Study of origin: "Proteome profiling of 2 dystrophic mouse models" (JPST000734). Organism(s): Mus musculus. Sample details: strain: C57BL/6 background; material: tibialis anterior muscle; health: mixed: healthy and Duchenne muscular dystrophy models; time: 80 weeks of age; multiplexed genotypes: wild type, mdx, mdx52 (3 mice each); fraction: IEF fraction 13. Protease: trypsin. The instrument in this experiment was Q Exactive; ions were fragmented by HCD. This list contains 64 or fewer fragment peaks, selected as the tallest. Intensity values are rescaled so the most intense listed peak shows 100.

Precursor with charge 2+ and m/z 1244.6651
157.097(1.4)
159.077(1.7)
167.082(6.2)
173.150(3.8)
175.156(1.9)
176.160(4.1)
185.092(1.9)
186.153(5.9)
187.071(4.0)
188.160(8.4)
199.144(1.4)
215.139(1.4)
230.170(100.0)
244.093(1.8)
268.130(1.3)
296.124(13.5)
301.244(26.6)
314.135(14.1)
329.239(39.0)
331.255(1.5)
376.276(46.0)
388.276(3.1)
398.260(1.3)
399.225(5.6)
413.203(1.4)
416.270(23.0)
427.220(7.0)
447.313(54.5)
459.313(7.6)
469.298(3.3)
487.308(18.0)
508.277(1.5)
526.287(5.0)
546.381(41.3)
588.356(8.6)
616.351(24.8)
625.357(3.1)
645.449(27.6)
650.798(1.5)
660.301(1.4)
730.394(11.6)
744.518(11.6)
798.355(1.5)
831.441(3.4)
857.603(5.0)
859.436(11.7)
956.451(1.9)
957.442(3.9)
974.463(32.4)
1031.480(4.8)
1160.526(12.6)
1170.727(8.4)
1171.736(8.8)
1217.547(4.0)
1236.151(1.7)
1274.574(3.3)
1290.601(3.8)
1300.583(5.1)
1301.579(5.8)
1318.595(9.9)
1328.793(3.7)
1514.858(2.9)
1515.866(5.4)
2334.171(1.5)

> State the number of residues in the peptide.
Number of residues: 20.

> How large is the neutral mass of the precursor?
2487.316 Da, where the mass equals 2 times (m/z − 1.00728).

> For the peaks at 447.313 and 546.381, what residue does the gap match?
The residue matching the gap of 99.068 is valine (V), residue mass 99.068.

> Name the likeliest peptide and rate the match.
[TMT6plex]-VSAENEN[Deamidated]GEGTPSEIVVVAK[TMT6plex]
Certainty: 99%

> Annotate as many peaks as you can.
y_1 = 376.276, y_2 = 447.313, y_3 = 546.381, y_4 = 645.449, y_5 = 744.518, y_6 = 857.603, y_9 = 1170.727, y_11 = 1328.793, y_13 = 1514.858, b_1 = 329.239, b_2 = 416.270, b_3 = 487.308, b_4 = 616.351, b_5 = 730.394, b_6 = 859.436, b_7 = 974.463, b_8 = 1031.480, b_9 = 1160.526, b_10 = 1217.547, b_11 = 1318.595, b_2-18 = 398.260, b_3-18 = 469.298, b_7-18 = 956.451, b_7-17 = 957.442, b_11-18 = 1300.583, b_11-17 = 1301.579, a_1 = 301.244, a_2 = 388.276, a_3 = 459.313, a_4 = 588.356, a_6 = 831.441, a_11 = 1290.601, prec-17^2+ = 1236.151, int. PS-28 = 157.097, int. SA = 159.077, int. PS-18 = 167.082, int. PS = 185.092, int. GE = 187.071, int. VV = 199.144, int. EN = 244.093, int. PSE-18 = 296.124, int. PSE = 314.135, int. PSEI = 427.220, int. PSEIV = 526.287, int. PSEIVV = 625.357, cleaved tag = 230.170, y_9 M+1 = 1171.736

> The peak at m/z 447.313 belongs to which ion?
Peak at m/z 447.313, assigned y_2: the last 2 residues (AK), charge 1+.

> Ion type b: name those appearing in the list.
b1, b2, b3, b4, b5, b6, b7, b8, b9, b10 and b11.

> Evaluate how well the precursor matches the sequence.
The expected m/z is 1244.6628, making the error +1.9 ppm.

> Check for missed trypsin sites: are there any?
There are none.